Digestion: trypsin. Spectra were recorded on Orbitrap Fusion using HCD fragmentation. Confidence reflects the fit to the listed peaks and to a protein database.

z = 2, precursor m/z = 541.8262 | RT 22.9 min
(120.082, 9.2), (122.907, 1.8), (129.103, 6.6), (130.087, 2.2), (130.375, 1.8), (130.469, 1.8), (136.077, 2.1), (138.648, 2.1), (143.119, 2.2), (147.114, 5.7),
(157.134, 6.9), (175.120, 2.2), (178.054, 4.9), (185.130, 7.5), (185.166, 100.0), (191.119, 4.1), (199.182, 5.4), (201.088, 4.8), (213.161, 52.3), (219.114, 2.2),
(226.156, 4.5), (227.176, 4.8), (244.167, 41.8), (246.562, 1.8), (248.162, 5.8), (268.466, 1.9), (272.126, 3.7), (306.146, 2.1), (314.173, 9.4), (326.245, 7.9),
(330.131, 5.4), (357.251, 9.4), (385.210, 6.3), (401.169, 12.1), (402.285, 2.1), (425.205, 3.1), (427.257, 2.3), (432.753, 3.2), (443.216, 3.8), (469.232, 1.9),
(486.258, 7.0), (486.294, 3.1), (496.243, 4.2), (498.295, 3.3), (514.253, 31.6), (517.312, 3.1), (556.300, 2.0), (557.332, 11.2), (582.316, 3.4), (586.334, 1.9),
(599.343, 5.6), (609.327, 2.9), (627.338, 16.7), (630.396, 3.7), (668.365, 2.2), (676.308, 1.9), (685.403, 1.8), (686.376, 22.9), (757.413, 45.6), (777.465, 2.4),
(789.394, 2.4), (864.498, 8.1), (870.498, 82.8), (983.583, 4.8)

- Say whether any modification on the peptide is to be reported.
  No, none to report.

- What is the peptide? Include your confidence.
  VILAEAEIPK
Match probability: 0.99

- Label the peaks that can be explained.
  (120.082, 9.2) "unassigned", (122.907, 1.8) "unassigned", (129.103, 6.6) "y_1-H2O", (130.087, 2.2) "y_1-NH3", (130.375, 1.8) "unassigned", (130.469, 1.8) "unassigned", (136.077, 2.1) "unassigned", (138.648, 2.1) "unassigned", (143.119, 2.2) "unassigned", (147.114, 5.7) "y_1",
(157.134, 6.9) "int(LA-CO)", (175.120, 2.2) "unassigned", (178.054, 4.9) "unassigned", (185.130, 7.5) "int(LA)", (185.166, 100.0) "a_2", (191.119, 4.1) "unassigned", (199.182, 5.4) "int(IL-CO)", (201.088, 4.8) "int(AE)", (213.161, 52.3) "b_2", (219.114, 2.2) "unassigned",
(226.156, 4.5) "y_2-H2O", (227.176, 4.8) "int(IL)", (244.167, 41.8) "y_2", (246.562, 1.8) "unassigned", (248.162, 5.8) "unassigned", (268.466, 1.9) "unassigned", (272.126, 3.7) "int(AEA)", (306.146, 2.1) "unassigned", (314.173, 9.4) "int(LAE)", (326.245, 7.9) "b_3",
(330.131, 5.4) "int(EAE)", (357.251, 9.4) "y_3", (385.210, 6.3) "int(LAEA)", (401.169, 12.1) "int(AEAE)", (402.285, 2.1) "unassigned", (425.205, 3.1) "unassigned", (427.257, 2.3) "int(ILAE)", (432.753, 3.2) "unassigned", (443.216, 3.8) "int(EAEI)", (469.232, 1.9) "unassigned",
(486.258, 7.0) "unassigned", (486.294, 3.1) "y_4", (496.243, 4.2) "unassigned", (498.295, 3.3) "unassigned", (514.253, 31.6) "unassigned", (517.312, 3.1) "unassigned", (556.300, 2.0) "unassigned", (557.332, 11.2) "y_5", (582.316, 3.4) "unassigned", (586.334, 1.9) "unassigned",
(599.343, 5.6) "unassigned", (609.327, 2.9) "unassigned", (627.338, 16.7) "unassigned", (630.396, 3.7) "unassigned", (668.365, 2.2) "y_6-H2O", (676.308, 1.9) "unassigned", (685.403, 1.8) "unassigned", (686.376, 22.9) "y_6", (757.413, 45.6) "y_7", (777.465, 2.4) "unassigned",
(789.394, 2.4) "unassigned", (864.498, 8.1) "unassigned", (870.498, 82.8) "y_8", (983.583, 4.8) "y_9"

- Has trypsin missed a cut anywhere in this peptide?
  None were missed.